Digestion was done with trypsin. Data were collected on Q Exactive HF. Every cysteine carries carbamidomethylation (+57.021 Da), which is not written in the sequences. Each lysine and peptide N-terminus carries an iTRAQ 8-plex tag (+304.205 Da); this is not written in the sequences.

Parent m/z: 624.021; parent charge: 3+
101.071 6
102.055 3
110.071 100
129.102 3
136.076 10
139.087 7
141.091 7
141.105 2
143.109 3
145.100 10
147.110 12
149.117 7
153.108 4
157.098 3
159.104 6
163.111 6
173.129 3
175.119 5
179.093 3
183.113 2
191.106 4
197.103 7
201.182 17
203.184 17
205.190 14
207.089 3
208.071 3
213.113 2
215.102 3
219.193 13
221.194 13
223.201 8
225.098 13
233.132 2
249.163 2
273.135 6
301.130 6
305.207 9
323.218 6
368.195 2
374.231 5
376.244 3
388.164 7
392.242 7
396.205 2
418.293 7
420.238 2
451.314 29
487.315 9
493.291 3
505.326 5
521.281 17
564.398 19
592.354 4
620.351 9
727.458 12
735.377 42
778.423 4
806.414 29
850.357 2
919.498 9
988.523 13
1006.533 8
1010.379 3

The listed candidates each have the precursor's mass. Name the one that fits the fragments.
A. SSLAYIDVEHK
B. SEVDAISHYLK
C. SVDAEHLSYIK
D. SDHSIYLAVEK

B

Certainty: near certain
Assignments: y1 at 451.314 | y2 at 564.398 | y3 at 727.458 | b1 at 392.242 | b2 at 521.281 | b3 at 620.351 | b4 at 735.377 | b5 at 806.414 | b6 at 919.498 | b7 at 1006.533 | b7-H2O at 988.523 | a2 at 493.291 | a3 at 592.354 | a5 at 778.423 | internal SH-CO at 197.103 | internal VD at 215.102 | internal SH at 225.098 | internal HY at 301.130 | imm E at 102.055 | imm H at 110.071 | imm Y at 136.076